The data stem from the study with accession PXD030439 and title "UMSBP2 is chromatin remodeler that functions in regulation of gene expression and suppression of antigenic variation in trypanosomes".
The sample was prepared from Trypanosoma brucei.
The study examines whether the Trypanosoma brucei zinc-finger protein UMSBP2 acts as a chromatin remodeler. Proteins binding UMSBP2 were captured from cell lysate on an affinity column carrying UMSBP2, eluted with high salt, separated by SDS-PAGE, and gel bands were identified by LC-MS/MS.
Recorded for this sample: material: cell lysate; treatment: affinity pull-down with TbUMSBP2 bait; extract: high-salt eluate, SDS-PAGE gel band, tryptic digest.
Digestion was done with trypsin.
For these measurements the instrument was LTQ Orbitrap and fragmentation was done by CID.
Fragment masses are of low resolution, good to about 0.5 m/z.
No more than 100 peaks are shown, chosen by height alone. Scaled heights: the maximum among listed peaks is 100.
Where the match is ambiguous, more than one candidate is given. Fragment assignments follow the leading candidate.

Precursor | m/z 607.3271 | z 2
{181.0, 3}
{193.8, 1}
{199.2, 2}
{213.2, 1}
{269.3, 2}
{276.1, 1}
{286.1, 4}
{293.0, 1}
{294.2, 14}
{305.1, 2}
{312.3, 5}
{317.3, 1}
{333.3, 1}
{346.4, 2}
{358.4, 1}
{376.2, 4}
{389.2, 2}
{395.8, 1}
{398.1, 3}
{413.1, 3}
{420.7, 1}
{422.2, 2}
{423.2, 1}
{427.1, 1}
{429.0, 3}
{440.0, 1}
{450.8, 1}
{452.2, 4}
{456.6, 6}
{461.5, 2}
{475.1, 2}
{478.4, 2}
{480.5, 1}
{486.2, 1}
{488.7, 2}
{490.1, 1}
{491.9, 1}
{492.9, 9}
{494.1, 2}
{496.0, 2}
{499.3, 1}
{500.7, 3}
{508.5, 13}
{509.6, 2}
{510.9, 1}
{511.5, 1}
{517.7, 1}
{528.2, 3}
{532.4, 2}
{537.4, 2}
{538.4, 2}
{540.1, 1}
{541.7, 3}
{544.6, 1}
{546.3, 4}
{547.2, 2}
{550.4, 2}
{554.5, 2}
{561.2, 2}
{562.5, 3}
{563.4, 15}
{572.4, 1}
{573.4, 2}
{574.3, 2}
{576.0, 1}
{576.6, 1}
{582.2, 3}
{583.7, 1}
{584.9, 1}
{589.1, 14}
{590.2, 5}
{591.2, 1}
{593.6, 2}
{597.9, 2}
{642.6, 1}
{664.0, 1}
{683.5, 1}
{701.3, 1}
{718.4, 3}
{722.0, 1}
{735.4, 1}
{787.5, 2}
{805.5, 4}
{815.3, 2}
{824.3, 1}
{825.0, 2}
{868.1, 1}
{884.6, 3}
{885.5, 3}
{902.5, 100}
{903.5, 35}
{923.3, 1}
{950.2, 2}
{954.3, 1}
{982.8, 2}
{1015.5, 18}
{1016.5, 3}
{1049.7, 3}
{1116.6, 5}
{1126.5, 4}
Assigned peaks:
532.4	y5
718.4	y7
805.5	y8
902.5	y9
1015.5	y10
508.5	y10++
1116.6	y11
312.3	b3
885.5	y9-NH3
294.2	b3-H2O
478.4	b5-H2O
1049.7	b11-H2O
903.5	y9 M+1
1016.5	y10 M+1
Top candidate: PTLPSDAANTVK - 99%
PTMs: none
Monoisotopic mass: 1212.6350 Da
Bond coverage: 6 of 11
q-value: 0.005
Source protein: Aminopeptidase (Tb03.48K5.390, Q582Q6)
Location: 2-13
Taxon: Trypanosoma brucei
Precursor neutral mass: 1212.640 Da